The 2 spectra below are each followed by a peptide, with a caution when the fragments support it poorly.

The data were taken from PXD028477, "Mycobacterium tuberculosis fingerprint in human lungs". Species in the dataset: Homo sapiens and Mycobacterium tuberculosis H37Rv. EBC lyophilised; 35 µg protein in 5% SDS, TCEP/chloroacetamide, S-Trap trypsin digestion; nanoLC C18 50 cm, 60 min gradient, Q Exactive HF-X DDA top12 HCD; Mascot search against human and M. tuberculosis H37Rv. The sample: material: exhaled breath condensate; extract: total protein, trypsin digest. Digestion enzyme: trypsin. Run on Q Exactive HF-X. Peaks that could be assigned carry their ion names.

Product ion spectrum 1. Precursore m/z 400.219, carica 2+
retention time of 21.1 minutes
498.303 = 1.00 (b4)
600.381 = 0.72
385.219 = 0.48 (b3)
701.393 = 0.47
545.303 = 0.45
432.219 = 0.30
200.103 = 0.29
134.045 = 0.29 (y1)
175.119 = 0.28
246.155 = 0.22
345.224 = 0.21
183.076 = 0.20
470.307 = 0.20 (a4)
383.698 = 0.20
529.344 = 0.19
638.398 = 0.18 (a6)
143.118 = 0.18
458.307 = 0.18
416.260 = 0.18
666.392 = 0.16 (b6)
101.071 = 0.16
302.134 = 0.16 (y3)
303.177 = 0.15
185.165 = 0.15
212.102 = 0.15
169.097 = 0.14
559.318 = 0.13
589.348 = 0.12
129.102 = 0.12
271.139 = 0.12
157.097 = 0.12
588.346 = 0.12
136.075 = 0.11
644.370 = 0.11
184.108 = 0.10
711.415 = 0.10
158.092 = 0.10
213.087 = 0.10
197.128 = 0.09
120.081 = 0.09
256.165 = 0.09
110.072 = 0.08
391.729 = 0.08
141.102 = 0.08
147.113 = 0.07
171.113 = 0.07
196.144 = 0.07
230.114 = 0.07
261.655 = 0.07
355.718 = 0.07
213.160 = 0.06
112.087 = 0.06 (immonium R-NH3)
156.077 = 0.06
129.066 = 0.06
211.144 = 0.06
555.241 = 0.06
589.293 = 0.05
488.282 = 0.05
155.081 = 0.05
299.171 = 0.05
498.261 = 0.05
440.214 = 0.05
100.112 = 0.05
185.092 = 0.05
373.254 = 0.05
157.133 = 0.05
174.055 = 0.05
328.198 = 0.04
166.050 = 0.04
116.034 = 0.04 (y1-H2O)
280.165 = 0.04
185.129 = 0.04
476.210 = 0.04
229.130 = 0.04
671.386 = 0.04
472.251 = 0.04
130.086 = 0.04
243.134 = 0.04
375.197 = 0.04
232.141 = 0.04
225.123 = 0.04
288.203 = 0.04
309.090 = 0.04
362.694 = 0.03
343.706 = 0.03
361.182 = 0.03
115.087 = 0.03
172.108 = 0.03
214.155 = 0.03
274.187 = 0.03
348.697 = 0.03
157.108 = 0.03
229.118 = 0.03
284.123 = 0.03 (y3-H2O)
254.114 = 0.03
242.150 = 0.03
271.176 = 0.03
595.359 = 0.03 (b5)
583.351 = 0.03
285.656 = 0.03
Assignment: RVEIPAD
Conf.: moderate
Measured neutral mass: 798.423 Da

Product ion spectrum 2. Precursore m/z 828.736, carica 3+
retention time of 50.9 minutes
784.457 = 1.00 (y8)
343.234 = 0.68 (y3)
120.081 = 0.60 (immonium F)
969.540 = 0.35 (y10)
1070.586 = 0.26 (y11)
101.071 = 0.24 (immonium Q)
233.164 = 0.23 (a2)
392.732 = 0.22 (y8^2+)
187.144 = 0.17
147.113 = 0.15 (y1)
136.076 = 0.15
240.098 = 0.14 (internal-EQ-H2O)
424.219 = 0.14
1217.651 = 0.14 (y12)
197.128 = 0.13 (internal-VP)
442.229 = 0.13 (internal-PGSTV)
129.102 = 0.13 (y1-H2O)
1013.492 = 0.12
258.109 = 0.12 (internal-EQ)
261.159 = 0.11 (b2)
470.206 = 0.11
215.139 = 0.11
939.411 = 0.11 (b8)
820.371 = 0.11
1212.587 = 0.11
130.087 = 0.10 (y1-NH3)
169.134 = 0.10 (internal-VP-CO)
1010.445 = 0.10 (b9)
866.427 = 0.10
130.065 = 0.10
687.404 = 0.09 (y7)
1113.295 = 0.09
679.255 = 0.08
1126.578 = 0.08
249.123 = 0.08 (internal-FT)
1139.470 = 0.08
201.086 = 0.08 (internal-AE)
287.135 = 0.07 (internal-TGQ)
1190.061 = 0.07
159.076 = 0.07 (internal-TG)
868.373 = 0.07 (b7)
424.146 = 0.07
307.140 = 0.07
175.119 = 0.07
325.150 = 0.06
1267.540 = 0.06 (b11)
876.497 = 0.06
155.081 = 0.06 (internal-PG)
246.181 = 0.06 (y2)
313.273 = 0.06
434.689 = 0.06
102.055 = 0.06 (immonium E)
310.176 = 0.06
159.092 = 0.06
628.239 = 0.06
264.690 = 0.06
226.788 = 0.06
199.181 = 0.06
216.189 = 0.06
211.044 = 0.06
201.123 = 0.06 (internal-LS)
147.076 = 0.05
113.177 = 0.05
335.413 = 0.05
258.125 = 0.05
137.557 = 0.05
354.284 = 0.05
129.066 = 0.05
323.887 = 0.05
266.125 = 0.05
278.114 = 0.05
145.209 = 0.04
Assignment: FLSQNMM[Oxidation]AAEQFTGQPGSTVPVK
Conf.: moderate
Also possible: FLSQNM[Oxidation]MAAEQFTGQPGSTVPVK, very weak
The fragments leave the site open.
Measured neutral mass: 2483.186 Da